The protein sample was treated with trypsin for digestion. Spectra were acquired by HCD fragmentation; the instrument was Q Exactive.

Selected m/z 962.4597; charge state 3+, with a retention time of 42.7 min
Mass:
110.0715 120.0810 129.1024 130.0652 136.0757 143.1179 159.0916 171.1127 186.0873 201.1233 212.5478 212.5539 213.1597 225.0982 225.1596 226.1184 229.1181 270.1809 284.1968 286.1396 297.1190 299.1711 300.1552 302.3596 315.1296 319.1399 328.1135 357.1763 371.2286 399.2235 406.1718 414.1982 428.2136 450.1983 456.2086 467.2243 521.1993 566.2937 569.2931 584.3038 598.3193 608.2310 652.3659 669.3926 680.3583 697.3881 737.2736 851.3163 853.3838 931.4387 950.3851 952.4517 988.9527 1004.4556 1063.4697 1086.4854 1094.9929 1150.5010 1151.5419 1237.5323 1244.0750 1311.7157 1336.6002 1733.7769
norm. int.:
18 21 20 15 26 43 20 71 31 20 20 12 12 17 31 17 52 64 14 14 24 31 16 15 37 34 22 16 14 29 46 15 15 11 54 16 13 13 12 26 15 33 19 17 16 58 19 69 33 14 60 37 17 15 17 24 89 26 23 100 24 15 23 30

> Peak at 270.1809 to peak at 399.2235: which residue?
Gap: 129.0426 | Match: glutamate (E) | Residue mass: 129.0426

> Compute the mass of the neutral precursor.
2884.357 Da, found by subtracting 1.00728 from the m/z and multiplying the difference by 3.

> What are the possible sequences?
GLVEGQLPDDKPNWVSSLVNESDSHY
Conf.: 0.99
Not ruled out: n/a

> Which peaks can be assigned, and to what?
110.0715 = immonium H, 136.0757 = immonium Y, 143.1179 = a2, 159.0916 = immonium W, 171.1127 = b2, 186.0873 = internal GQ, 201.1233 = internal SL, 213.1597 = internal LV, 225.0982 = internal SH, 229.1181 = internal VE, 270.1809 = b3, 286.1396 = internal VEG, 297.1190 = internal EGQ-18, 299.1711 = internal GQL, 315.1296 = internal EGQ, 319.1399 = y2, 328.1135 = internal PDD, 371.2286 = a4, 399.2235 = b4, 406.1718 = y3, 414.1982 = internal VEGQ, 428.2136 = internal EGQL, 456.2086 = internal PDDK, 521.1993 = y4, 566.2937 = b6-18, 584.3038 = b6, 608.2310 = y5, 669.3926 = a7, 680.3583 = b7-17, 697.3881 = b7, 737.2736 = y6, 851.3163 = y7, 931.4387 = y16^2+, 950.3851 = y8, 988.9527 = y17^2+, 1063.4697 = y9, 1086.4854 = y19-17^2+, 1094.9929 = y19^2+, 1150.5010 = y10, 1151.5419 = y20^2+, 1237.5323 = y11, 1244.0750 = y22^2+, 1336.6002 = y12, 1733.7769 = y15